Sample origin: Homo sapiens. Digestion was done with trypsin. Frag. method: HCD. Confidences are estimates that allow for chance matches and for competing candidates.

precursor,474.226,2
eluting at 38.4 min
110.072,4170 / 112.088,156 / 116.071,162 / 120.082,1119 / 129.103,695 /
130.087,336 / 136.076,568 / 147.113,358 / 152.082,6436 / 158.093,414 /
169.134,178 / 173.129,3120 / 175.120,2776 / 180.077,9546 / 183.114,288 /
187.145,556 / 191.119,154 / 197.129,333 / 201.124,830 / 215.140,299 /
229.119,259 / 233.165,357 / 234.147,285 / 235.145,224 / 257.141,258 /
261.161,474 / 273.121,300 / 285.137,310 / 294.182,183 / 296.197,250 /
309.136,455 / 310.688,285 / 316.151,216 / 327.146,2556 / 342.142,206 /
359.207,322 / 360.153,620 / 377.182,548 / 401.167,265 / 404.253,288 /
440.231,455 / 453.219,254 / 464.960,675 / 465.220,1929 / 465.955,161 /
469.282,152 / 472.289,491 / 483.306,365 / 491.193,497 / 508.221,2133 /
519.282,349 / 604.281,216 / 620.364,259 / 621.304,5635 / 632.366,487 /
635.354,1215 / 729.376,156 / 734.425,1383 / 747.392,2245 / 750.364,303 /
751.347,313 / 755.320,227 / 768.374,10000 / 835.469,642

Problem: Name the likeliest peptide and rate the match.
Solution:
* (+42.01)-HFLMSDR 99%

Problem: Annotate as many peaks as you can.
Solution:
* 768.374 = y6+
* 180.077 = b1+
* 152.082 = a1+
* 621.304 = y5+
* 110.072 = imm(H)
* 175.120 = y1+
* 327.146 = b2+
* 508.221 = y4+
* 465.220 = precursor-H2O++
* 120.082 = imm(F)
* 360.153 = y3-NH3+
* 377.182 = y3+
* 491.193 = y4-NH3+
* 261.161 = internal-FL
* 309.136 = b2-H2O+
* 440.231 = b3+
* 158.093 = y1-NH3+
* 233.165 = internal-FL-CO
* 751.347 = y6-NH3+
* 750.364 = y6-H2O+
* 273.121 = y2-NH3+
* 755.320 = b6-H2O+
* 604.281 = y5-NH3+
* 112.088 = imm(R-NH3)

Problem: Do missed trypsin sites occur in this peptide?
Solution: None.

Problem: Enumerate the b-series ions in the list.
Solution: b1, b2 and b3.

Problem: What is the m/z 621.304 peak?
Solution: m/z 621.304: y5+, the last 5 residues (LMSDR), charge 1+.

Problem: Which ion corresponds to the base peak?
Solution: The ion y6+ gives the peak at m/z 768.374; it corresponds to the last 6 residues (FLMSDR), charge 1+.